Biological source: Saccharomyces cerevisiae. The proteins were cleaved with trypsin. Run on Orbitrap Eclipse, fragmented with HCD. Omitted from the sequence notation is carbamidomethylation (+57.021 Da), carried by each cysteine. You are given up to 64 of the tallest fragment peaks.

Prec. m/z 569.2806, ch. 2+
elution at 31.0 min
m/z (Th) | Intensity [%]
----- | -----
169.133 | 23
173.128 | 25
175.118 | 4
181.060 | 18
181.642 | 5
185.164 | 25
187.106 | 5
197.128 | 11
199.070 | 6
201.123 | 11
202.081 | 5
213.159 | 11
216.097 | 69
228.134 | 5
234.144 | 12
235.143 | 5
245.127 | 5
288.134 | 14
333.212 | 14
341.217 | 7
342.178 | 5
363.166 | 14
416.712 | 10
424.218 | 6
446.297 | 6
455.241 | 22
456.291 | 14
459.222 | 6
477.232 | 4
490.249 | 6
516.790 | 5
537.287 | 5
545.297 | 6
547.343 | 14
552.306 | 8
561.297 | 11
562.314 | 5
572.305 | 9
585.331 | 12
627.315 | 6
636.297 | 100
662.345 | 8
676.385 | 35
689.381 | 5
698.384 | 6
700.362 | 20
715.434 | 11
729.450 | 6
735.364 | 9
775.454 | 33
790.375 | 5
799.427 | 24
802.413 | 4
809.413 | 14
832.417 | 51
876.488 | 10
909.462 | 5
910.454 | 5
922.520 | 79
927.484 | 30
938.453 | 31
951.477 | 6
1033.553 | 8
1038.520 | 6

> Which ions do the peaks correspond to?
424.22	y3
636.30	y5
735.36	y6
832.42	y7
416.71	y7++
490.25	y8++
288.13	b3-H2O

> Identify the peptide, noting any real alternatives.
GTFPVPDNYK
Conf.: 99%

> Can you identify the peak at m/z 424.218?
m/z: 424.218 | Ion: y3 | Description: the last 3 residues (NYK), charge 1+